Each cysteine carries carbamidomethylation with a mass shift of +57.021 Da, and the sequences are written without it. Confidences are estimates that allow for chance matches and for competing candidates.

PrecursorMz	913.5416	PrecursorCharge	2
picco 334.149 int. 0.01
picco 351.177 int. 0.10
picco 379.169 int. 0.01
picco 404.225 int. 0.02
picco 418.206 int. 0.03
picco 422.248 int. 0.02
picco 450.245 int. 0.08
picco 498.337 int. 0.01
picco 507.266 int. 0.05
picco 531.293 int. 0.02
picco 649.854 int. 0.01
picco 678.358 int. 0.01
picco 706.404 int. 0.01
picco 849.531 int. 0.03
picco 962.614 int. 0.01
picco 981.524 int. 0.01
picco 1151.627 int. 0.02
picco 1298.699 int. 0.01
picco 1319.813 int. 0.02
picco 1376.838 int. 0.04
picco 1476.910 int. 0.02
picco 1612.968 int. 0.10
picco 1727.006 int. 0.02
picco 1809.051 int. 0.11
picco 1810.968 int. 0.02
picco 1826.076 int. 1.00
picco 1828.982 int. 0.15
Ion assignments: b3-NH3+ 334.149 | b3+ 351.177 | a4+ 422.248 | b4+ 450.245 | y4+ 498.337 | b5+ 507.266 | b10-NH3++ 531.293 | y7+ 849.531 | y8+ 962.614 | y11+ 1319.813 | y12+ 1376.838 | y14+ 1612.968 | y15+ 1727.006 | precursor+ 1826.076
Possible peptides:
- VNHVGPFLLTHLLLPR (99%)
Elemental formula: C87H140N24O19; Monoisotopic mass: 1825.0727 Da; Precursor error: -2.2 ppm; Cleavages seen: 8 of 15; Protein: Dehydrogenase/reductase SDR family member 13 (Dhrs13, Q5SS80); Location: 141-156; Species: Mus musculus; Neutral mass: 1825.069 Da; Residues the ladder does not order: P6-L8, T10-L12, L13-R16

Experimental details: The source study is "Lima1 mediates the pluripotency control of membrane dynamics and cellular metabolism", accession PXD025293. Species of origin: Mus musculus. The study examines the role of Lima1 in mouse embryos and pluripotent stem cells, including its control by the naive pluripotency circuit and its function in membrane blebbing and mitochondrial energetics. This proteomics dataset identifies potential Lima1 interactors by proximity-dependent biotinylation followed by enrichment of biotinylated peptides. Experimental condition: treatment: proximity-dependent biotinylation of Lima1 interactors; extract: anti-biotin antibody enrichment of biotinylated peptides. Digest: trypsin. Recorded on timsTOF Pro. These are deconvoluted peaks, so an ion of higher charge, the precursor included, can appear at its 1+ m/z.